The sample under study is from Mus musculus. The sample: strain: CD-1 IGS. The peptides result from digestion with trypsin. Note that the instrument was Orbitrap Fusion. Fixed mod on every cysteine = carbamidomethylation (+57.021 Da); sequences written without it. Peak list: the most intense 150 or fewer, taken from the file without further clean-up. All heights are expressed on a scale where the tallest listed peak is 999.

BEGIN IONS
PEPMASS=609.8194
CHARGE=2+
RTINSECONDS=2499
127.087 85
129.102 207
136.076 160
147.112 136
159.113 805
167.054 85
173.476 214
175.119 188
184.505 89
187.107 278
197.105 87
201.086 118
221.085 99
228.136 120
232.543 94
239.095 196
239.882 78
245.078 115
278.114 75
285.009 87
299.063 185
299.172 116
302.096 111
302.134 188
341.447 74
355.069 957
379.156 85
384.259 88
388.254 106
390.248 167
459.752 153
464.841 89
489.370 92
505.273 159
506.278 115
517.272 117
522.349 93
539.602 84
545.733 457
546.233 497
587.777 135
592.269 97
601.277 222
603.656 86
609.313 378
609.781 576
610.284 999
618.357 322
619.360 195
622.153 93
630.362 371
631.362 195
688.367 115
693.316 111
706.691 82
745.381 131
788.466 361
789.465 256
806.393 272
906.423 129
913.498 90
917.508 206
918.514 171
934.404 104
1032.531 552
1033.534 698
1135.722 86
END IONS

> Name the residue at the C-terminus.
That is arginine (R).

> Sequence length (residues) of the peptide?
Number of residues: 11.

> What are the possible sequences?
1. SVDEGLLDSKR, high, 99%

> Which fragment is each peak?
a2 (159.113), y1 (175.119), b2 (187.107), internal-DEG (302.096), b3 (302.134), y3 (390.248), y4 (505.273), b6 (601.277), y5 (618.357), y5 iso1 (619.360), y7 (788.466), y7 iso1 (789.465), y8 (917.508), y8 iso1 (918.514), y9 (1032.531), y9 iso1 (1033.534)

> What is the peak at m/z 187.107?
Assignment for m/z 187.107: b2, i.e. the first 2 residues (SV), charge 1+.